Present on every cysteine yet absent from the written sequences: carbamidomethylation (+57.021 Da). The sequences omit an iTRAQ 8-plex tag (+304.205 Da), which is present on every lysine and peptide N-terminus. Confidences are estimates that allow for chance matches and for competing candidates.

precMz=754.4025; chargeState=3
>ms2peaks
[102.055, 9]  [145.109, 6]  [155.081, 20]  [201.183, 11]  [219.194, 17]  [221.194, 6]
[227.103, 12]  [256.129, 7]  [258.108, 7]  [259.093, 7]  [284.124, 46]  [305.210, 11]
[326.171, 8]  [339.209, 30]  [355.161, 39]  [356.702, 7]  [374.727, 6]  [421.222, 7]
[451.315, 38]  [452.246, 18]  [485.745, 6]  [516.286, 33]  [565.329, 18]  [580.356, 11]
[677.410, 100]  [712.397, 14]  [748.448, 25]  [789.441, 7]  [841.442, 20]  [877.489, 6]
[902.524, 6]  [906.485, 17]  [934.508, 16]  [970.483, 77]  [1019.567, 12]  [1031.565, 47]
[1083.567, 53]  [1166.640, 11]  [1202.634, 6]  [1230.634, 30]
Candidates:
  M(+15.99)IFEEIFPGEAPEK (99%)
Formula: C90[13C]14H161N21[15N]2O30S
Calculated mass: 2260.1911 Da
Precursor error: -2.4 ppm
Explained intensity: 89%
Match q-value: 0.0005
Protein: asparagine synthase (glutamine-hydrolyzing) (PTTT1_LOCUS26510, A0A8J9X5K3)
Organism: Phaeodactylum tricornutum
Order not shown by the fragments: none
Marked peaks: imm(E) (102.055); int. PG (155.081); int. PE (227.103); int. GEA (258.108); int. EE (259.093); int. PGE (284.124); cleaved tag (305.210); y3++ (339.209); int. PGEA (355.161); y4++ (374.727); y1+ (451.315); b1+ (452.246); y7++ (516.286); b2+ (565.329); y2+ (580.356); y3+ (677.410); b3+ (712.397); y4+ (748.448); b4+ (841.442); y5+ (877.489); b5-CH4SO+ (906.485); y6+ (934.508); b5+ (970.483); b6-CH4SO+ (1019.567); y7+ (1031.565); b6+ (1083.567); b7-CH4SO+ (1166.640); a7+ (1202.634); b7+ (1230.634)

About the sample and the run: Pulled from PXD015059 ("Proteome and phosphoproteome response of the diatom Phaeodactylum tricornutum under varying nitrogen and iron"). The sample was obtained from Phaeodactylum tricornutum. Experimental condition: material: cells. Digest: trypsin. Instrument used: LTQ Orbitrap Velos.